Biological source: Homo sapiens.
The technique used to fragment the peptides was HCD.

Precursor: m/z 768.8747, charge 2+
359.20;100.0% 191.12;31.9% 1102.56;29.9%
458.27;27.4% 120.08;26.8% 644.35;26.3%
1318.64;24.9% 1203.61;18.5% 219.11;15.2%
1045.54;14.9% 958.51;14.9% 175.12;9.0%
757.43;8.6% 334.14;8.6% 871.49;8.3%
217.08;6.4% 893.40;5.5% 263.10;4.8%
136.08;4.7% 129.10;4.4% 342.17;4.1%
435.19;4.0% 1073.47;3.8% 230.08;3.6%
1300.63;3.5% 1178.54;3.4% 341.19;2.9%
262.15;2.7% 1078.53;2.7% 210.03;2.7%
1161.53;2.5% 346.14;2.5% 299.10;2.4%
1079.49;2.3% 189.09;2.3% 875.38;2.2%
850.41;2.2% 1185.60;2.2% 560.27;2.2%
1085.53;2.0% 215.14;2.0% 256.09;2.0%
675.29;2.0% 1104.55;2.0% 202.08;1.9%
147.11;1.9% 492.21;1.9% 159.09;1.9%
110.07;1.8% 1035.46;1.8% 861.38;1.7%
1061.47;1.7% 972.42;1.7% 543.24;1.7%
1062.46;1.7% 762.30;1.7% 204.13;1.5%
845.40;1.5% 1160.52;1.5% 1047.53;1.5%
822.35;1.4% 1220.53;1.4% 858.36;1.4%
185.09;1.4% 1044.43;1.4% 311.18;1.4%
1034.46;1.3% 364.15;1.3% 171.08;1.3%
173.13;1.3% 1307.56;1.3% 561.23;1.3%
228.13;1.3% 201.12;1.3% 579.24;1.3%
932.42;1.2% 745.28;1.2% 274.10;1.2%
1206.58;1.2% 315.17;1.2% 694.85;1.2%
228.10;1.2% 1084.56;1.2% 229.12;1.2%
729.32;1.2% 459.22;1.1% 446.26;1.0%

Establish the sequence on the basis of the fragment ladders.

With m/z 768.8747 and charge 2+, the precursor has a neutral mass of 1535.735 Da.

For the y series, read from the C-terminus and start from water plus a proton (19.018):
y1 175.12: +156.10 = R
y2 262.15: +87.03 = S
y3 359.20: +97.05 = P
y4 458.27: +99.07 = V
y5 644.35: +186.08 = W
y6 757.43: +113.08 = L/I
y7 871.49: +114.06 = N
y8 958.51: +87.02 = S
y9 1045.54: +87.03 = S
y10 1102.56: +57.02 = G
y11 1203.61: +101.05 = T
y12 1318.64: +115.03 = D
The last y ion falls 218.10 short of MH+, which corresponds to a gap that fits A + F (order open)

The b-ion series, read from the N-terminus, with a start of 1.007 (one proton):
b2 219.11: +218.10 = a gap that fits A + F (order open)
b3 334.14: +115.03 = D
b4 435.19: +101.05 = T
b5 492.21: +57.02 = G
b6 579.24: +87.03 = S
b 893.40: +314.16 = a gap that fits K + W (order open)
b 1178.54: +285.14 = a gap that fits E + R, or V + W (order open)
MH+ minus water minus the last b ion: 340.19 = an unresolved gap

Combined: [218.10]DTGSSNLWVPSR. These steps give only the mass of each gap. Any L could be I.

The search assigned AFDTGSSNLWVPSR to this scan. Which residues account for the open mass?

Gap 218.10 -> AF (218.106)
Its calculated mass is 1535.737 Da, and the precursor gives 1535.735.

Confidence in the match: almost certain, 99%
Labelled peaks: 175.12 (y1+) | 262.15 (y2+) | 359.20 (y3+) | 458.27 (y4+) | 644.35 (y5+) | 757.43 (y6+) | 871.49 (y7+) | 958.51 (y8+) | 1045.54 (y9+) | 1102.56 (y10+) | 1203.61 (y11+) | 1318.64 (y12+) | 219.11 (b2+) | 334.14 (b3+) | 435.19 (b4+) | 492.21 (b5+) | 579.24 (b6+) | 893.40 (b9+) | 1178.54 (b11+) | 341.19 (y3-H2O+) | 342.17 (y3-NH3+) | 1084.56 (y10-H2O+) | 1085.53 (y10-NH3+) | 1185.60 (y11-H2O+) | 1300.63 (y12-H2O+) | 561.23 (b6-H2O+) | 762.30 (b8-H2O+) | 1061.47 (b10-H2O+) | 1161.53 (b11-NH3+) | 191.12 (a2+) | 185.09 (internal PS) | 189.09 (internal DT-CO) | 202.08 (internal SN) | 217.08 (internal DT) | 228.13 (internal NL) | 256.09 (internal DTG-H2O) | 263.10 (internal FD) | 274.10 (internal DTG) | 315.17 (internal SNL) | 346.14 (internal FDT-H2O) | 364.15 (internal FDT) | 120.08 (immonium F) | 159.09 (immonium W)